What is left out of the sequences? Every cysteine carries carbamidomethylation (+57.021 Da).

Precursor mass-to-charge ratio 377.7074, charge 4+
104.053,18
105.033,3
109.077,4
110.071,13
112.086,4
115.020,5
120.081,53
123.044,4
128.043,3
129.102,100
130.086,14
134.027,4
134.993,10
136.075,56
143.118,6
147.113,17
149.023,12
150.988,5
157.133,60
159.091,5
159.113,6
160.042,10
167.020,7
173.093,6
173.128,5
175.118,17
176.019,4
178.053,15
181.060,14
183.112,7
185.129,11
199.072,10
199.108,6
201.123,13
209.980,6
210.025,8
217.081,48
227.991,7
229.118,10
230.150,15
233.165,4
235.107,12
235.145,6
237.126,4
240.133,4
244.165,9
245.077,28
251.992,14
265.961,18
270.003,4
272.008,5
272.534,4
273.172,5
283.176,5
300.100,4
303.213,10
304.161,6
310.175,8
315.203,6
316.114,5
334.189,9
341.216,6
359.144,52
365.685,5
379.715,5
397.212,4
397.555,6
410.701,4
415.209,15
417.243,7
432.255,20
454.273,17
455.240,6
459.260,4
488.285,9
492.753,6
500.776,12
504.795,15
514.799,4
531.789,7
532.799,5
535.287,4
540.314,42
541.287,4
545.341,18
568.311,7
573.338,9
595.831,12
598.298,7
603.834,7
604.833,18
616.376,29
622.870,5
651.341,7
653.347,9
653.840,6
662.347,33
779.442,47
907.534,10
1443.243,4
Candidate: ALDEATKYALERK
Posterior probability: 99%
Close rivals: nothing close
Modifications: none | Formula: C66H110N18O22 | Calculated monoisotopic mass: 1506.8042 Da | Cleavages seen: 11 of 12 | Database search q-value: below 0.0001 | Measured neutral mass: 1506.800 Da
Ions assigned: 112.086 (imm(R-NH3)); 129.102 (y1-H2O); 130.086 (y1-NH3); 136.075 (imm(Y)); 147.113 (y1); 157.133 (a2); 185.129 (b2); 273.172 (y4 2+); 303.213 (y2); 316.114 (int DEA); 432.255 (y3); 454.273 (y7 2+); 504.795 (y8 2+); 540.314 (y9 2+); 545.341 (y4); 595.831 (y10-H2O 2+); 604.833 (y10 2+); 616.376 (y5); 653.347 (y11-H2O 2+); 653.840 (y11-NH3 2+); 662.347 (y11 2+); 779.442 (y6); 907.534 (y7)

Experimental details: Organisms in this study: Homo sapiens and Mus musculus. Protease: trypsin. Mass spectrometer: Q Exactive.